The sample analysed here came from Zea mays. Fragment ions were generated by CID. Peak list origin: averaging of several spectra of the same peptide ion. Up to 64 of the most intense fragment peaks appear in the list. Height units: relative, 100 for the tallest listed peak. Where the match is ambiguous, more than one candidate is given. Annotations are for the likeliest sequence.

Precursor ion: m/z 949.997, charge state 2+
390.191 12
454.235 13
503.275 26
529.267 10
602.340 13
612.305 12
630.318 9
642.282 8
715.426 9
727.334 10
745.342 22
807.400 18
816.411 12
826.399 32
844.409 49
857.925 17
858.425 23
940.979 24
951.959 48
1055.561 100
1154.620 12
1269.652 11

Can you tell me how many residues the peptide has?
The peptide is 17 residues long.

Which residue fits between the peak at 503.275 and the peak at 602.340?
The gap comes to 99.065. The residue that fits is valine (V), residue mass 99.068.

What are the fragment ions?
m/z 390.191: y3 +NEK
m/z 503.275: y4 +L
m/z 602.340: y5 +V
m/z 715.426: y6 +L
m/z 1055.561: y9 +PQD
m/z 1154.620: y10 +V
m/z 1269.652: y11 +D
m/z 807.400: y14(2+) +WGT
m/z 857.925: y15(2+) +T
m/z 529.267: b5
m/z 630.318: b6 +T
m/z 745.342: b7 +D
m/z 844.409: b8 +V
m/z 454.235: b4-18
m/z 612.305: b6-18
m/z 727.334: b7-18
m/z 826.399: b8-18
m/z 816.411: a8
m/z 940.979: parent-18(2+)
m/z 858.425: y15(2+) isotope

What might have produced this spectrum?
LATWGTDVPQDLVLNEK (0.99)

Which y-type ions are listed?
y3, y4, y5, y6, y9, y10, y11, y14 and y15.

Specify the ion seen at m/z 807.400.
The signal at m/z 807.400 corresponds to y14(2+), namely the last 14 residues (WGTDVPQDLVLNEK), charge 2+.